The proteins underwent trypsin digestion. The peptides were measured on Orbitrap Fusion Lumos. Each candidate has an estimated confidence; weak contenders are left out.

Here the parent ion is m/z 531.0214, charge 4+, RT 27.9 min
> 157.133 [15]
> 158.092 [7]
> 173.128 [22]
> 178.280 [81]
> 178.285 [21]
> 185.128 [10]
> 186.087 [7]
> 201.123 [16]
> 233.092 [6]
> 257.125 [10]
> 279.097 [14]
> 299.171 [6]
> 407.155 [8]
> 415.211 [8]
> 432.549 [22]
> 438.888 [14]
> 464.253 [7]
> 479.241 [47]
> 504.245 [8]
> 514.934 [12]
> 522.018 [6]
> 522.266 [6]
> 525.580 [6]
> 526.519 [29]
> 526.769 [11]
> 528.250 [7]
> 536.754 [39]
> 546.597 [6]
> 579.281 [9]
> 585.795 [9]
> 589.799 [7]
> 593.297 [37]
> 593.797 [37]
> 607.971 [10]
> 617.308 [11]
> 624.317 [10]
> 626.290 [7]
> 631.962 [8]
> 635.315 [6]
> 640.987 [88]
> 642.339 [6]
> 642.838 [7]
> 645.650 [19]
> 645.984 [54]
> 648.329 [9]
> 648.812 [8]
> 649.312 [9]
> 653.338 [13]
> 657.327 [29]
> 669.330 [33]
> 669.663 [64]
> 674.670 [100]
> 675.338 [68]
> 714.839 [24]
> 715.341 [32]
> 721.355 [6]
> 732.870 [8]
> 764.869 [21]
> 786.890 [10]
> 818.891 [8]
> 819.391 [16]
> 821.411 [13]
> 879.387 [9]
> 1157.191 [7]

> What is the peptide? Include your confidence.
VTAAHISTYGIKNDADVM[Oxidation]AK, 99%

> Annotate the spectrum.
173.128 → a2
201.123 → b2
464.253 → y4
504.245 → y9++
514.934 → b15+++
526.519 → parent-H2O++++
526.769 → parent-NH3++++
579.281 → y5
617.308 → y17+++
635.315 → b18+++
640.987 → y18+++
674.670 → y19+++
721.355 → y13++
732.870 → y14-CH4SO++
764.869 → y14++
821.411 → y15++
879.387 → y8